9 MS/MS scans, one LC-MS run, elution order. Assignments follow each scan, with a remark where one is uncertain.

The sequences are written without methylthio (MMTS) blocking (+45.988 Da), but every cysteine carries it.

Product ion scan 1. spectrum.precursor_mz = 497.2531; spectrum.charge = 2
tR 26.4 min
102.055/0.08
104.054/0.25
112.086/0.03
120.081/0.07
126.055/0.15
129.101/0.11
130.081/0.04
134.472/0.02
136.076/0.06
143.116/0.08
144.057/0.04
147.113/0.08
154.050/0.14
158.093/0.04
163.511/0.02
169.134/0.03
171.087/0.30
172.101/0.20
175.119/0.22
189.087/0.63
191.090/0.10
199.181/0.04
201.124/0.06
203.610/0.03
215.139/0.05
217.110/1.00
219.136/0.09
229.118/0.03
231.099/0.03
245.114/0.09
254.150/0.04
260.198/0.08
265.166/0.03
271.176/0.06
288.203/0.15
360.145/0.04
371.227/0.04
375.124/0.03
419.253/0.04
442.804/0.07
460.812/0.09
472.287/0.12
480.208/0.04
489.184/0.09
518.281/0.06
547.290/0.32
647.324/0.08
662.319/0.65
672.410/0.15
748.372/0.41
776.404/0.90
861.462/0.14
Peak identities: 147.113: y1 | 260.198: y2 | 518.281: y4 | 647.324: y5 | 748.372: y6 | 861.462: y7 | 129.101: y1-H2O | 371.227: y3-H2O | 102.055: Imm-E | 104.054: Imm-M
Assignment: MLTEEELK via the M+1 peak
Confidence: 90%
Not ruled out: none
Calculated mass: 991.4896 Da
Share of listed intensity explained: 17%
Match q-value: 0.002

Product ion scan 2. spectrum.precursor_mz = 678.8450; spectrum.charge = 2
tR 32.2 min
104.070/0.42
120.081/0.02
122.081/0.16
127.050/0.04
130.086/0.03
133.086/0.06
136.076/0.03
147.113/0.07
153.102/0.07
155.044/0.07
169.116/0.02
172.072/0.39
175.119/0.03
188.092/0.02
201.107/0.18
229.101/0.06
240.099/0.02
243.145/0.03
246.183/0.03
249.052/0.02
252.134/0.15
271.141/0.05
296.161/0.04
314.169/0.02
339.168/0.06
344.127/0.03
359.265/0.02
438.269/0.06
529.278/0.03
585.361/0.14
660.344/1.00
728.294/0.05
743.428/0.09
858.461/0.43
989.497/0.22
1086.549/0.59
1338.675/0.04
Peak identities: 147.113: y1 | 246.183: y2 | 359.265: y3 | 585.361: y5 | 743.428: y7 | 858.461: y8 | 989.497: y9 | 1086.549: y10 | 172.072: b2 | 271.141: b3 | 130.086: y1-NH3 | 155.044: b2-NH3 | 243.145: a3 | 201.107: PM-CO internal | 229.101: PM internal | 344.127: PMN[+0.9840] internal
Assignment: GNVPMN[+0.9840]GTPEIVK
Confidence: 99%
Not ruled out: none
Calculated mass: 1355.6755 Da
Share of listed intensity explained: 51%
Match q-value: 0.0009
Species: Arabidopsis thaliana

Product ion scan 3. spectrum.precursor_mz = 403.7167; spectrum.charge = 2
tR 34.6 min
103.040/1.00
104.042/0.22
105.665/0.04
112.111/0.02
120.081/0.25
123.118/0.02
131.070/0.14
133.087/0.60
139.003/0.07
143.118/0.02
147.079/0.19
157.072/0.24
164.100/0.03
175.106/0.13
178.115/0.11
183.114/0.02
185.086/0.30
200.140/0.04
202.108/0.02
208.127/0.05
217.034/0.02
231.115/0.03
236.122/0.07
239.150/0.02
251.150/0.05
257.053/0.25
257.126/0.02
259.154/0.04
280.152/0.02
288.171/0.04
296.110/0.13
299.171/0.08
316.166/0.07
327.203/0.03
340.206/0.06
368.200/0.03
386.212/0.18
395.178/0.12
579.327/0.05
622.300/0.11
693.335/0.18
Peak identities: 296.110: y2 | 395.178: y3 | 622.300: y5 | 693.335: y6 | 299.171: b3
Assignment: LANIVCK
Confidence: 40%
Not ruled out: IANVICK (confidence 25%)

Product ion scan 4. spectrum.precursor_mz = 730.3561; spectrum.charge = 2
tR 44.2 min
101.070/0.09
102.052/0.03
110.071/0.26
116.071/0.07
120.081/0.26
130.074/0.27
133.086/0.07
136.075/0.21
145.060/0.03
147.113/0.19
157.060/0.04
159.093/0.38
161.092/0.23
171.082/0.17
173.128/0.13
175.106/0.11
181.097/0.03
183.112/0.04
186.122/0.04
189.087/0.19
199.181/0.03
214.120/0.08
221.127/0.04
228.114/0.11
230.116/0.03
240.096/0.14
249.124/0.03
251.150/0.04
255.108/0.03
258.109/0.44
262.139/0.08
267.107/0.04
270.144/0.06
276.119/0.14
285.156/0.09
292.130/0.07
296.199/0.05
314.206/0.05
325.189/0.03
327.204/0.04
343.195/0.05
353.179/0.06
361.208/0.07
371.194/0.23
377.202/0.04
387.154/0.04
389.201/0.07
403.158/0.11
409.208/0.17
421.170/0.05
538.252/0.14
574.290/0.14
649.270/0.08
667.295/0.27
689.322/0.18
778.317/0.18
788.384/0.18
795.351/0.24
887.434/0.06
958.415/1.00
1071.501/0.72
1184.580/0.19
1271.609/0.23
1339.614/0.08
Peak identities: 147.113: y1 | 262.139: y2 | 409.208: y3 | 538.252: y4 | 667.295: y5 | 795.351: y6 | 958.415: y7 | 1071.501: y8 | 1184.580: y9 | 1271.609: y10 | 189.087: b2 | 276.119: b3 | 389.201: b4 | 778.317: y6-NH3 | 258.109: b3-H2O | 371.194: b4-H2O | 161.092: a2 | 361.208: a4 | 292.130: YQ internal | 296.199: SLL-H2O internal | 314.206: SLL internal | 403.158: YQE-H2O internal | 421.170: YQE internal | 101.070: Imm-Q | 120.081: Imm-F | 136.075: Imm-Y
Assignment: TSSLLYQEEFDK
Confidence: 90%
Not ruled out: none
Calculated mass: 1458.6878 Da
Share of listed intensity explained: 63%
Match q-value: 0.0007
Cleavage: one end was not made by the enzyme

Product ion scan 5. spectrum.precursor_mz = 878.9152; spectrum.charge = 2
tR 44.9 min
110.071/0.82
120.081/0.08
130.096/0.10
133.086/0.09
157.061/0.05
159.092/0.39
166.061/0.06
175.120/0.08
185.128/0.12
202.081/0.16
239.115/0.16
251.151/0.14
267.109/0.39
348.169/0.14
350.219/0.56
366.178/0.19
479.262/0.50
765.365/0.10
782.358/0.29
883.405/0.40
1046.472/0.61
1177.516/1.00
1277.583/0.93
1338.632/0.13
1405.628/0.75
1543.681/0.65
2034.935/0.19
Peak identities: 175.120: y1 | 782.358: y8 | 883.405: y9 | 1046.472: y10 | 1177.516: y11 | 1405.628: y13 | 350.219: b3 | 479.262: b4 | 239.115: HE-CO internal | 251.151: IH internal | 267.109: HE internal | 348.169: HEV-H2O internal | 366.178: HEV internal | 110.071: Imm-H | 120.081: Imm-F
Assignment: VIHEVMYTGFAGSMGR via the M+2 peak
Confidence: 90%
Not ruled out: none
Calculated mass: 1753.8280 Da
Share of listed intensity explained: 67%
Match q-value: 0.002
Species: Arabidopsis thaliana

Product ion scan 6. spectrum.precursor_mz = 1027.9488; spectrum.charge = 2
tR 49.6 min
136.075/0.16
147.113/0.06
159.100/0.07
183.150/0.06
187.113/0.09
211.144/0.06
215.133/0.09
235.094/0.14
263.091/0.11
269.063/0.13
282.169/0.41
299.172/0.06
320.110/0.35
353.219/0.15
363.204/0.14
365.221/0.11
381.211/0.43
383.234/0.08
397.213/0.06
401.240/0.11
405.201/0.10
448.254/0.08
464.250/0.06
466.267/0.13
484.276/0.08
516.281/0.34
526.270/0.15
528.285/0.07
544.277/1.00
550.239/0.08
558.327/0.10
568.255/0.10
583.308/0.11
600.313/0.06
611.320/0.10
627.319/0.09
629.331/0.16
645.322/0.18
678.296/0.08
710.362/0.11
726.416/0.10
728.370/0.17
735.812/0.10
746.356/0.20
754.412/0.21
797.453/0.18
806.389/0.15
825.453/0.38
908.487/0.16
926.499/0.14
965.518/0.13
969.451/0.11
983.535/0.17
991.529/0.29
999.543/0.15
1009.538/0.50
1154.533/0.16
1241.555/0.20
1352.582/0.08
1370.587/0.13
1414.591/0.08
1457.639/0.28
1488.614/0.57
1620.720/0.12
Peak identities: 147.113: y1 | 806.389: y7 | 969.451: y8 | 1154.533: y10 | 1241.555: y11 | 1457.639: y13 | 263.091: b2 | 320.110: b3 | 235.094: a2 | 136.075: Imm-Y
Assignment: CLGLYSESGQYSSDQIEK via the M+2 peak
Confidence: 99%
Not ruled out: none
Calculated mass: 2051.8816 Da
Share of listed intensity explained: 16%
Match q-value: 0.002

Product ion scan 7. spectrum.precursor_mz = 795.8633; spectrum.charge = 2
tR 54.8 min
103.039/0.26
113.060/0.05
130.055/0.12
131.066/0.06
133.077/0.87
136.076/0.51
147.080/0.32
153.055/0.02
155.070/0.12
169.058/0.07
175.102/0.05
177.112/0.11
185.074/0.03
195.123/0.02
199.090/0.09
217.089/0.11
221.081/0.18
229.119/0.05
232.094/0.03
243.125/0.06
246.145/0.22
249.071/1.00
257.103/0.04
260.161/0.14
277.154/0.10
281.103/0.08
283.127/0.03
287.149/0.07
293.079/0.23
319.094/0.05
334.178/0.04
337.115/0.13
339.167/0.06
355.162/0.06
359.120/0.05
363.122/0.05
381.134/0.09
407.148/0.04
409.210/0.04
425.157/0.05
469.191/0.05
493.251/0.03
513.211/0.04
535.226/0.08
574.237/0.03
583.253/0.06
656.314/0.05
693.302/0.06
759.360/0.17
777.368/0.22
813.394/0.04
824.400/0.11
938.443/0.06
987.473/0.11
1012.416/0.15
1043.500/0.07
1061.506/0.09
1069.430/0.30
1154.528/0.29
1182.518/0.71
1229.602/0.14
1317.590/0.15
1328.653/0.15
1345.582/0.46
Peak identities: 246.145: y2 | 409.210: y3 | 359.120: b3 | 1012.416: b9 | 1069.430: b10 | 535.226: b10 2+ | 1182.518: b11 | 1345.582: b12 | 229.119: y2-NH3 | 1328.653: y12-H2O | 583.253: b11-NH3 2+ | 1154.528: a11 | 1317.590: a12 | 334.178: GLY internal | 136.076: Imm-Y
Assignment: DENPFSHGQGLYIN
Confidence: 55%
Not ruled out: none

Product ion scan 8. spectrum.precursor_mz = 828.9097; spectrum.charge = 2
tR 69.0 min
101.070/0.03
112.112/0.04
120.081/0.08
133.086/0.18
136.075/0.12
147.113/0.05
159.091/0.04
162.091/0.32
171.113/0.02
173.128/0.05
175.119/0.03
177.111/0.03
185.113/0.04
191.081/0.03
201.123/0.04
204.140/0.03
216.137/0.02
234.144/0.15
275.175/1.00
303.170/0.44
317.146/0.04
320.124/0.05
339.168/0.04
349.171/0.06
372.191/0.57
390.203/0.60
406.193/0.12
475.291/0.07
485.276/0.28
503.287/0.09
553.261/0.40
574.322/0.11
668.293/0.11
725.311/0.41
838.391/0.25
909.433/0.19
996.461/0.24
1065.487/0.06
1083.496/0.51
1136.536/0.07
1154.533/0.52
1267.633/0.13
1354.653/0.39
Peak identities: 147.113: y1 | 234.144: y2 | 349.171: y3 | 406.193: y4 | 553.261: y5 | 668.293: y6 | 725.311: y7 | 838.391: y8 | 909.433: y9 | 996.461: y10 | 1083.496: y11 | 1154.533: y12 | 1354.653: y14 | 303.170: b2 | 390.203: b3 | 503.287: b4 | 574.322: b5 | 216.137: y2-H2O | 1065.487: y11-H2O | 372.191: b3-H2O | 485.276: b4-H2O | 112.112: a1 | 275.175: a2 | 475.291: a4 | 171.113: IG internal | 173.128: SI-CO internal | 201.123: SI internal | 317.146: ASSA internal | 320.124: GDF internal | 120.081: Imm-F | 136.075: Imm-Y
Assignment: [+26.0157]-LYSIASSAIGDFGDSK
Confidence: 85%
Not ruled out: none
Calculated mass: 1655.8043 Da
Share of listed intensity explained: 88%
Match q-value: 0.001

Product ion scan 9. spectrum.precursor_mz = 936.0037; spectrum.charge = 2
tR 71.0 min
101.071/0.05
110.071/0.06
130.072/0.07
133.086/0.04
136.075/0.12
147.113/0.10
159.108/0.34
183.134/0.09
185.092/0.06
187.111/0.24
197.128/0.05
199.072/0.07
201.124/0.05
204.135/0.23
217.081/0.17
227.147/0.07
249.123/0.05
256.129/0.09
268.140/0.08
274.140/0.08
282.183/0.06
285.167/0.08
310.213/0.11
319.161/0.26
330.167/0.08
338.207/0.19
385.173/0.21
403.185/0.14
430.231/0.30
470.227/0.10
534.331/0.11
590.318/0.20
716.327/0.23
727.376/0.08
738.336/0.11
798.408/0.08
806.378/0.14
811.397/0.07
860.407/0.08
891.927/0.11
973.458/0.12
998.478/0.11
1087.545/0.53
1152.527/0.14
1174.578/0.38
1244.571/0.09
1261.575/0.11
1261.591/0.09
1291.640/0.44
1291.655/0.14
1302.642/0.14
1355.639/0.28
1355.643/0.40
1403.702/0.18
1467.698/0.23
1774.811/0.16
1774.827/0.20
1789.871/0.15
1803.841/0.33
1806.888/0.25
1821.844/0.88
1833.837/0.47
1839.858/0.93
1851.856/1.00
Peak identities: 147.113: y1 | 430.231: y4 | 806.378: y8 | 1087.545: y11 | 1174.578: y12 | 1302.642: y13 | 1403.702: y14 | 973.458: y10-NH3 | 338.207: b3-NH3 | 101.071: a1
Assignment: QILLTQSPAIMSASPGQ[+0.9840]K
Confidence: 70%
Not ruled out: none

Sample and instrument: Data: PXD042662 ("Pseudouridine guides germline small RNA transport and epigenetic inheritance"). Sample origin: Arabidopsis thaliana. Anti-GFP magnetic bead co-IP from GFP-NHP2 or Col-0 tissue; in-solution trypsin digestion (TCEP, MMTS); Evosep One 88 min gradient on C18 column; Orbitrap Exploris 480, positive mode DDA, HCD. Sample details: extract: anti-GFP immunoprecipitation. Proteins were cut into peptides with trypsin. The instrument used was Orbitrap Exploris 480.